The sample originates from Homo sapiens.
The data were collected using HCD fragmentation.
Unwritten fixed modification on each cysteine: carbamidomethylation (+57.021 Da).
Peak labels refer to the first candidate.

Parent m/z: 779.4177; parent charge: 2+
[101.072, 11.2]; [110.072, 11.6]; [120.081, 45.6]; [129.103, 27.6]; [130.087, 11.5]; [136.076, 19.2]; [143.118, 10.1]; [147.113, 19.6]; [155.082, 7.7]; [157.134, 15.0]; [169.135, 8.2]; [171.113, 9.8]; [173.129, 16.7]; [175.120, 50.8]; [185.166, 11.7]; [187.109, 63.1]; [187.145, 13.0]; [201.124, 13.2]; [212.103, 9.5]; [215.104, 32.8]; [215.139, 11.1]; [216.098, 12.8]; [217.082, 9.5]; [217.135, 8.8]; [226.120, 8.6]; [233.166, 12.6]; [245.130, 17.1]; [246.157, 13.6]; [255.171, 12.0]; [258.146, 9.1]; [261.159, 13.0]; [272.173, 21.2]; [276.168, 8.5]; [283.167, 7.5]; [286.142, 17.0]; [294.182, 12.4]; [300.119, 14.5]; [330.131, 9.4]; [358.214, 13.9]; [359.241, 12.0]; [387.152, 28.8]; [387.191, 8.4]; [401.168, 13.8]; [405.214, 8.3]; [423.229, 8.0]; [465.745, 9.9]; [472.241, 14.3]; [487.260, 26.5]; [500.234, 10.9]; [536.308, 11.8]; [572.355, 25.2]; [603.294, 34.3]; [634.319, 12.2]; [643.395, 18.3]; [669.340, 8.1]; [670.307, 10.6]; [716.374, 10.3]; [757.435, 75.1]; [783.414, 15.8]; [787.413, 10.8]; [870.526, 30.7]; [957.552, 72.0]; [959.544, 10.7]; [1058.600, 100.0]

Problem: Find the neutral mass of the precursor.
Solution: 1556.821 Da, which is the difference m/z − 1.00728 multiplied by 2.

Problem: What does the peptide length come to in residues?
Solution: Peptide length = 15 residues.

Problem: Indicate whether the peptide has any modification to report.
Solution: No, none to report.

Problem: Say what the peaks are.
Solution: int(GL-CO) at 143.118, int(GL) at 171.113, int(SI-CO) at 173.129, y1 at 175.120, a2 at 187.109, int(LT-CO) at 187.145, int(SI) at 201.124, b2 at 215.104, int(LT) at 215.139, y2 at 246.157, int(DGL) at 286.142, b3 at 330.131, y3 at 359.241, b4 at 387.152, a5 at 472.241, b5 at 500.234, y5 at 572.355, y6 at 643.395, b7-H2O at 670.307, y7 at 757.435, y8 at 870.526, y9 at 957.552, y10 at 1058.600

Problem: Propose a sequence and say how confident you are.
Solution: DVDGLTSINAGRLAR
Chance of being right: 0.90
Lower-ranked matches: none in contention

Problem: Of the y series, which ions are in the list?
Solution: y1, y2, y3, y5, y6, y7, y8, y9 and y10.